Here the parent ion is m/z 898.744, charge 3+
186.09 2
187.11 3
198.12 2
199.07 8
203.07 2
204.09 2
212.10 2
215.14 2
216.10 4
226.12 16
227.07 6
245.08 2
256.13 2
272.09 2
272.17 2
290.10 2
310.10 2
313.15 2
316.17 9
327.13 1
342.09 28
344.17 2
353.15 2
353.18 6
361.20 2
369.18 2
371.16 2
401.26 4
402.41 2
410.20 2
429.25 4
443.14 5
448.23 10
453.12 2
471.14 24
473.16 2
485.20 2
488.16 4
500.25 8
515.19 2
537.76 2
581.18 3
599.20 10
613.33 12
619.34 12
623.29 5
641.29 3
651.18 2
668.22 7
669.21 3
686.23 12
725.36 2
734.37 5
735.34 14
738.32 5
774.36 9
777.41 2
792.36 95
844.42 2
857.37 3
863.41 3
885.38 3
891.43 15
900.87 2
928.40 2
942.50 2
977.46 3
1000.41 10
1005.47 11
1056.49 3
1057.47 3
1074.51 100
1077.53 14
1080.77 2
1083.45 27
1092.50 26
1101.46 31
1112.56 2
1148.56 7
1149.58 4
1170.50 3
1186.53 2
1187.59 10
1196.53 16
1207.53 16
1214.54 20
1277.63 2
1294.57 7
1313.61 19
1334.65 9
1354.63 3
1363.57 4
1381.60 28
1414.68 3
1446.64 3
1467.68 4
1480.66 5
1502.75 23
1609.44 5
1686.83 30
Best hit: ANNSVHDFDTIVSSDSNVGGTESWR, probability 0.99
Bonds covered: 17 of 24
Ion assignments: 186.09 = b2, 187.11 = SV internal, 203.07 = SD internal, 215.14 = TI internal, 216.10 = GGT internal, 272.09 = SSD-H2O internal, 290.10 = SSD internal, 344.17 = y2-NH3, 361.20 = y2, 448.23 = y3, 515.19 = HDFD internal, 537.76 = y10-H2O^2+, 623.29 = b6, 735.34 = y6, 738.32 = b7, 774.36 = y7-H2O, 792.36 = y7, 885.38 = b8, 891.43 = y8, 1000.41 = b9, 1005.47 = y9, 1074.51 = y10-H2O, 1083.45 = b10-H2O, 1092.50 = y10, 1101.46 = b10, 1196.53 = b11-H2O, 1207.53 = y11, 1214.54 = b11, 1294.57 = y12, 1313.61 = b12, 1363.57 = y13-H2O, 1381.60 = y13, 1480.66 = y14

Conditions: Organism(s): Schistosoma mansoni. Sample conditions: material: esophageal fragment; time: adult, 45 days after mouse infection. Proteins were proteolysed with trypsin.